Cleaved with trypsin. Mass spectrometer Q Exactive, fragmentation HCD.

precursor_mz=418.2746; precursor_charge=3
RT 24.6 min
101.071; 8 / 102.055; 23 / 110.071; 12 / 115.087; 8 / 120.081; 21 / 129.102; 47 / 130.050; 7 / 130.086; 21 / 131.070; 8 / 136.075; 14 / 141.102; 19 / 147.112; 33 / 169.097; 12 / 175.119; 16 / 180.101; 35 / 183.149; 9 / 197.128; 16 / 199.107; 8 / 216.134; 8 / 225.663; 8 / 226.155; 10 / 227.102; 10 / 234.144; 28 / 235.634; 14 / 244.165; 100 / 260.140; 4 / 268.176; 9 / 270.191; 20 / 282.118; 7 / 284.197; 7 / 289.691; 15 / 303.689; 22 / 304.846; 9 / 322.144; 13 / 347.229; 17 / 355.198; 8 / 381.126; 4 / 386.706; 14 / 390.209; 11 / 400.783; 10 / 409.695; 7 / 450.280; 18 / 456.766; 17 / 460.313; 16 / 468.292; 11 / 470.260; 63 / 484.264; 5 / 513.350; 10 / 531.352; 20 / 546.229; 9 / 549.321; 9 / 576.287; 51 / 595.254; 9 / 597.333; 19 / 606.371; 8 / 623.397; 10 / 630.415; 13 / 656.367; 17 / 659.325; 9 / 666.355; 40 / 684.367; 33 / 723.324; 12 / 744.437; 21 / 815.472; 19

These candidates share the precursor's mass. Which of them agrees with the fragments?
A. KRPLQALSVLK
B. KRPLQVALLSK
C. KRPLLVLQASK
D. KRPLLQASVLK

KRPLQVALLSK, labeled B. In terms of matched b and y ions, the counts are 3 for A, 7 for B, 2 for C and 1 for D.

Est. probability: 0.99
Identified fragments:
m/z 147.112: y1
m/z 234.144: y2
m/z 347.229: y3
m/z 460.313: y4
m/z 531.352: y5
m/z 630.415: y6
m/z 623.397: b5
m/z 129.102: y1-H2O
m/z 130.086: y1-NH3
m/z 216.134: y2-H2O
m/z 268.176: b2-NH3
m/z 606.371: b5-NH3
m/z 303.689: b5-NH3^2
m/z 101.071: imm(Q)